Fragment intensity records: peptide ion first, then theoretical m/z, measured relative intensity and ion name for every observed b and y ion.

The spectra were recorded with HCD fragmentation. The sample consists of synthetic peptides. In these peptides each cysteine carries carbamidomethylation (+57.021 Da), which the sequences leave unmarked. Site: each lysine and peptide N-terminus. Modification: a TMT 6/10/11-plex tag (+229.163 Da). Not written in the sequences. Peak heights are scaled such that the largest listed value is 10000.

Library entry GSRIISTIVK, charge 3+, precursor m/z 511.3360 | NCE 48
[
265.6660 = 7100 "b3^2"
287.1917 = 1600 "b1"
322.2081 = 800 "b4^2"
374.2237 = 1801 "b2"
376.2757 = 10000 "y1"
378.7501 = 500 "b5^2"
422.2661 = 800 "b6^2"
472.7899 = 2600 "b7^2"
475.3441 = 7598 "y2"
529.3320 = 1200 "b8^2"
530.3248 = 700 "b3"
578.8662 = 200 "b9^2"
588.4282 = 1801 "y3"
643.4089 = 200 "b4"
689.4759 = 1200 "y4"
756.4929 = 100 "b5"
776.5079 = 1400 "y5"
843.5250 = 200 "b6"
889.5920 = 300 "y6"
944.5726 = 800 "b7"
1057.6567 = 400 "b8"
]

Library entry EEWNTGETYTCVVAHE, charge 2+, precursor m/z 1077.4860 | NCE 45
[
285.1194 = 7500 "y2"
356.1565 = 1400 "y3"
359.2128 = 6299 "b1"
488.2554 = 10000 "b2"
674.3347 = 4700 "b3"
788.3776 = 5698 "b4"
889.4253 = 2600 "b5"
946.4468 = 2300 "b6"
1075.4894 = 3401 "b7"
1176.5371 = 900 "b8"
]

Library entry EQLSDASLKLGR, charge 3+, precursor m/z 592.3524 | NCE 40
[
175.1190 = 3799 "y1"
232.1404 = 1200 "y2"
345.2245 = 1200 "y3"
351.7448 = 500 "y4^2"
359.2128 = 3501 "b1"
408.2869 = 400 "y5^2"
451.8029 = 600 "y6^2"
487.3214 = 10000 "y7^2"
544.8349 = 600 "y8^2"
588.3509 = 700 "y9^2"
600.3555 = 2600 "b3"
644.8929 = 800 "y10^2"
687.3875 = 1400 "b4"
702.4824 = 500 "y4"
708.9222 = 1500 "y11^2"
715.9164 = 2400 "b9^2"
772.4584 = 400 "b10^2"
800.9692 = 2100 "b11^2"
802.4144 = 8599 "b5"
873.4515 = 1200 "b6"
902.5984 = 800 "y6"
960.4836 = 1700 "b7"
973.6356 = 1300 "y7"
1073.5676 = 800 "b8"
1088.6625 = 900 "y8"
1175.6946 = 2100 "y9"
1288.7786 = 900 "y10"
1416.8372 = 200 "y11"
]

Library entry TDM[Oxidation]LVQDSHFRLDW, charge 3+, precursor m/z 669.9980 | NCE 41
[
205.0972 = 900 "y1"
320.1241 = 500 "y2"
331.2179 = 900 "b1"
437.2219 = 900 "y6^2"
446.2448 = 10000 "b2"
480.7379 = 400 "y7^2"
538.2514 = 100 "y8^2"
589.3093 = 1000 "y4"
593.2802 = 8198 "b3"
706.3643 = 3301 "b4"
708.3569 = 200 "y11^2"
736.3777 = 2300 "y5"
805.4327 = 600 "b5"
873.4366 = 800 "y6"
960.4686 = 1700 "y7"
1048.5182 = 100 "b7"
1075.4956 = 900 "y8"
1203.5542 = 700 "y9"
1302.6226 = 100 "y10"
]

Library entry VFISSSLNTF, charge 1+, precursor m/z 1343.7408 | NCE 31
[
267.1339 = 100 "y2"
329.2386 = 5200 "b1"
476.3070 = 10000 "b2"
589.3911 = 7900 "b3"
676.4232 = 5601 "b4"
763.4551 = 3899 "b5"
850.4872 = 6001 "b6"
963.5712 = 2800 "b7"
1077.6141 = 3799 "b8"
1178.6619 = 1300 "b9"
]

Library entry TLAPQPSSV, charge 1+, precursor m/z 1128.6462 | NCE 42
[
118.0863 = 100 "y1"
205.1183 = 700 "y2"
292.1503 = 400 "y3"
331.2179 = 10000 "b1"
389.2031 = 1200 "y4"
444.3019 = 7598 "b2"
515.3391 = 3899 "b3"
612.3918 = 200 "b4"
740.4504 = 200 "b5"
]

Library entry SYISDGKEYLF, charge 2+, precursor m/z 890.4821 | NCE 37
[
166.0863 = 300 "y1"
317.2022 = 4700 "b1"
480.2656 = 5898 "b2"
593.3496 = 4500 "b3"
605.3476 = 2000 "b7^2"
669.8689 = 6802 "b8^2"
680.3817 = 1500 "b4"
751.4006 = 5698 "b9^2"
795.4086 = 10000 "b5"
807.9426 = 2100 "b10^2"
852.4301 = 1000 "b6"
928.5341 = 700 "y5"
985.5556 = 6499 "y6"
1100.5825 = 1100 "y7"
1187.6146 = 3401 "y8"
1300.6986 = 1500 "y9"
1463.7620 = 1000 "y10"
]

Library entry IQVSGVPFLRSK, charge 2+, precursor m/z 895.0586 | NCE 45
[
343.2543 = 10000 "b1"
376.2757 = 4500 "y1"
463.3078 = 3999 "y2"
471.3128 = 9302 "b2"
488.8107 = 100 "y6^2"
570.3813 = 2400 "b3"
657.4133 = 2600 "b4"
714.4348 = 5000 "b5"
732.4929 = 500 "y4"
813.5032 = 2500 "b6"
879.5613 = 300 "y5"
976.6141 = 2700 "y6"
1057.6244 = 300 "b8"
1075.6825 = 400 "y7"
1132.7040 = 900 "y8"
1170.7084 = 300 "b9"
1219.7361 = 1500 "y9"
1318.8044 = 900 "y10"
1446.8630 = 1200 "y11"
]

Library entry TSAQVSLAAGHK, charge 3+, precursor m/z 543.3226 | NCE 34
[
257.1710 = 6201 "y2^2"
285.6817 = 5000 "y3^2"
321.2003 = 3799 "y4^2"
331.2179 = 300 "b1"
356.7188 = 3701 "y5^2"
376.2757 = 7500 "y1"
413.2608 = 1000 "y6^2"
418.2499 = 500 "b2"
456.7769 = 700 "y7^2"
489.2870 = 2700 "b3"
506.3111 = 1200 "y8^2"
513.3347 = 4700 "y2"
570.3561 = 10000 "y3"
617.3456 = 9199 "b4"
626.8460 = 200 "b11^2"
641.3932 = 7500 "y4"
712.4304 = 5400 "y5"
716.4140 = 3201 "b5"
803.4460 = 5601 "b6"
825.5144 = 1300 "y6"
912.5464 = 1400 "y7"
916.5301 = 1500 "b7"
987.5672 = 1700 "b8"
1058.6044 = 800 "b9"
1115.6259 = 1200 "b10"
]

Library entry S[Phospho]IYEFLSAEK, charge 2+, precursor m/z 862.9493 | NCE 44
[
376.2757 = 10000 "y1"
397.1686 = 3401 "b1"
505.3183 = 3799 "y2"
576.3555 = 3501 "y3"
663.3875 = 5298 "y4"
776.4716 = 2200 "y5"
802.3586 = 700 "b4"
923.5400 = 1600 "y6"
1052.5825 = 700 "y7"
]